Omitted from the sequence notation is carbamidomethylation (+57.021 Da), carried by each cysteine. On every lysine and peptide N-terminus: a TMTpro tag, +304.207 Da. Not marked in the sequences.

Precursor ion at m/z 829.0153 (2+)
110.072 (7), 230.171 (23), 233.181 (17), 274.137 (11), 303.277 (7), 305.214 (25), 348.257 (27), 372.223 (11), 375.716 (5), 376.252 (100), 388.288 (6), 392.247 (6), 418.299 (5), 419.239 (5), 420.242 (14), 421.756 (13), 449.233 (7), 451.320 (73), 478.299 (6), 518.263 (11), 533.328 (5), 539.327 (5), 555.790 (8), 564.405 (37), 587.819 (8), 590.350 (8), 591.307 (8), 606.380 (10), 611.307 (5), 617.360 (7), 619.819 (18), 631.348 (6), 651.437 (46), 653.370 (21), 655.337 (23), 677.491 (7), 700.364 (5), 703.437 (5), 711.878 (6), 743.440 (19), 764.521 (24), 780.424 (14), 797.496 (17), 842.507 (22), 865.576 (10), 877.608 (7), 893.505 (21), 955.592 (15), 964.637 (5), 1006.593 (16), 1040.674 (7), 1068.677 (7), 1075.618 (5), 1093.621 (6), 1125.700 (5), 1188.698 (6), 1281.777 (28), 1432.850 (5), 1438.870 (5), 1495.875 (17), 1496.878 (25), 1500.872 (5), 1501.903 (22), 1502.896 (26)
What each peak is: y1 = 451.320; y2 = 564.405; y3 = 651.437; y4 = 764.521; y5 = 877.608; y6 = 1040.674; y9 = 1281.777; b1 = 376.252; b4 = 617.360; b5 = 780.424; b6 = 893.505; b7 = 1006.593; b8 = 1093.621; b8-H2O = 1075.618; b9-H2O = 1188.698; a1 = 348.257; PGSYL internal = 518.263; PGSYLI internal = 631.348; intact tag = 305.214
Match: APGSYLISIK, confident
Modifications: only the fixed ones | Elemental formula: C65[13C]14H131N13[15N]4O20 | Precursor error: +3.2 ppm | Cleavages seen: 7 of 9 | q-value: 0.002 | Protein: Filamin-A (FLNA, P21333) | Organism: Homo sapiens | Observed mass: 1656.016 Da | Residues the ladder does not order: P2-S4

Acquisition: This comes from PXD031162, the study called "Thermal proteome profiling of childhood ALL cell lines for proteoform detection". Material from Homo sapiens was analysed. Cells heated 3 min at 8 temperatures (41–63 °C), freeze-thaw lysis, soluble fraction digested with Lys-C/trypsin, TMTpro 16-plex labeled (two cell lines per set), HiRIEF fractionation (pI 3-10), nanoLC C18 on Q Exactive HF, DDA top5 HCD. Recorded for this sample: material: cells; health: childhood B cell precursor acute lymphoblastic leukemia; extract: soluble protein after heat treatment; fraction: 57. Cleavage enzyme: trypsin. Precursors were fragmented using HCD; instrument: Q Exactive HF.